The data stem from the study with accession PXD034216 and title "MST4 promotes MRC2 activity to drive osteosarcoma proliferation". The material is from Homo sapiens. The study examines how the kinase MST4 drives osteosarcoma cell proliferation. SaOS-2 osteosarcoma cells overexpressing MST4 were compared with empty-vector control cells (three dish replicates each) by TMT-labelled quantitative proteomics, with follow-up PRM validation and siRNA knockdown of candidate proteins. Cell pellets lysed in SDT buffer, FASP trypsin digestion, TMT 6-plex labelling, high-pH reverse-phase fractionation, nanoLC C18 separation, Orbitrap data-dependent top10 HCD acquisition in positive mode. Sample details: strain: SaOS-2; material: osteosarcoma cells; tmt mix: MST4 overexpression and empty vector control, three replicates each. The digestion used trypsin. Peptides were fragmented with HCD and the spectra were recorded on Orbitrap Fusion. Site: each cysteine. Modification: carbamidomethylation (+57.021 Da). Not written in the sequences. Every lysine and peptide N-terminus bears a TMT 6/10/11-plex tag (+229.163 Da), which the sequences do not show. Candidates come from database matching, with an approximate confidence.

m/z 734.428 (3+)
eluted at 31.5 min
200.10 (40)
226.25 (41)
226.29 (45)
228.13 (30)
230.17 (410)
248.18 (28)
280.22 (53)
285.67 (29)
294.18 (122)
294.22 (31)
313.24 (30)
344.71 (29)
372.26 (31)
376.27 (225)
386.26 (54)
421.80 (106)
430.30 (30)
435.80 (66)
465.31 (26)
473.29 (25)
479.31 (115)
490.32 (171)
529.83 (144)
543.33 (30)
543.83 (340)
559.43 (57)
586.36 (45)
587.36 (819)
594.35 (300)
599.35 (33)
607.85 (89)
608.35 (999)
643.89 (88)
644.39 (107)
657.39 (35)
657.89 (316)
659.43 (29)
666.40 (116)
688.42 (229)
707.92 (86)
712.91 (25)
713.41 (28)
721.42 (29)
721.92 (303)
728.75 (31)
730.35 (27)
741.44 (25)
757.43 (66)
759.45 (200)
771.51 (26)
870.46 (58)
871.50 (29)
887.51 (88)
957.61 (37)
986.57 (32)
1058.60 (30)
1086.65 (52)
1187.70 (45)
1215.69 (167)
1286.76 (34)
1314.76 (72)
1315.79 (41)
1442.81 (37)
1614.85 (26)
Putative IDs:
1) KPSVSEEVQATPNK - 99%
Chemical formula: C88[13C]12H168N21[15N]3O30
Theoretical neutral mass: 2200.2672 Da
Explained intensity: 76%
Cleavages seen: 12 of 13
From protein: G patch domain-containing protein 8 (GPATCH8, Q9UKJ3)
Position in protein: 1105-1118
Species: Homo sapiens
Neutral mass: 2200.262 Da
Residues the ladder does not order: P2-S3
Assigned peaks: 200.10 [QA internal], 228.13 [VQ internal], 230.17 [whole tag], 285.67 [y3-NH3²⁺], 294.18 [y3²⁺], 294.22 [b1²⁺], 344.71 [y4²⁺], 376.27 [y1], 386.26 [b3²⁺], 435.80 [b4²⁺], 473.29 [y2-NH3], 479.31 [b5²⁺], 490.32 [y2], 543.83 [b6²⁺], 559.43 [a1], 587.36 [y3], 599.35 [b7-H2O²⁺], 608.35 [b7²⁺], 657.89 [b8²⁺], 688.42 [y4], 712.91 [b9-H2O²⁺], 713.41 [b9-NH3²⁺], 721.92 [b9²⁺], 728.75 [p-NH3³⁺], 741.44 [y5-H2O], 757.43 [b10²⁺], 759.45 [y5], 771.51 [b3], 887.51 [y6], 957.61 [b5], 986.57 [y7], 1086.65 [b6], 1187.70 [a7], 1215.69 [b7], 1314.76 [b8], 1442.81 [b9], 1614.85 [y13]